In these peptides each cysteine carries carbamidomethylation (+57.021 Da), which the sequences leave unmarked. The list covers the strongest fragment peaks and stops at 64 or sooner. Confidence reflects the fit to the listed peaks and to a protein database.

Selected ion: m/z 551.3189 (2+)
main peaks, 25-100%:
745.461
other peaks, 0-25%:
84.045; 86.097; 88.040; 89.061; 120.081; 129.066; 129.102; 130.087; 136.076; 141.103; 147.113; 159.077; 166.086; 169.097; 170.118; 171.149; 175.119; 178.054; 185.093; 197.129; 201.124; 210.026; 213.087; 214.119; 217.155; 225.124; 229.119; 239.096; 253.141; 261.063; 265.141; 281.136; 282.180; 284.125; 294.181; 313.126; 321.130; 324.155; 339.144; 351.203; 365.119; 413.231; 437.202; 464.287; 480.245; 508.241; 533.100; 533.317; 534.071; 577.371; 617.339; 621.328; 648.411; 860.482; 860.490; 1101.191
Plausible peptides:
1) QIDPALLGFK	firm
Modifications: none
Calculated mass: 1100.6230 Da
Precursor mass error: +0.2 ppm
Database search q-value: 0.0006
Residues the ladder does not order: Q1-I2
Annotation: 147.113 y1, 294.181 y2, 351.203 y3, 464.287 y4, 577.371 y5, 648.411 y6, 745.461 y7, 860.490 y8, 129.102 y1-18, 130.087 y1-17, 225.124 b2-17, 437.202 b4-17, 508.241 b5-17, 621.328 b6-17, 141.103 int PA-28, 169.097 int PA, 185.093 int DP-28, 201.124 int ID-28, 213.087 int DP, 229.119 int ID, 282.180 int PAL, 284.125 int DPA, 84.045 Q-17 immonium, 86.097 L/I immonium, 88.040 D immonium, 120.081 F immonium

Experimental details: This one is from Arabidopsis thaliana. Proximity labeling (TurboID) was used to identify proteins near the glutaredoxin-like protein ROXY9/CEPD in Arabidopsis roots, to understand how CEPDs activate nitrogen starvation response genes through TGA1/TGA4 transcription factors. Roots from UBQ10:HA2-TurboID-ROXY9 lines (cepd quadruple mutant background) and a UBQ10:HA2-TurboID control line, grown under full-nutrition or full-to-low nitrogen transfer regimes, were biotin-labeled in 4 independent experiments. Digestion of the proteins employed trypsin. Mass spectrometer: Q Exactive HF. These are deconvoluted peaks, so an ion of higher charge, the precursor included, can appear at its 1+ m/z.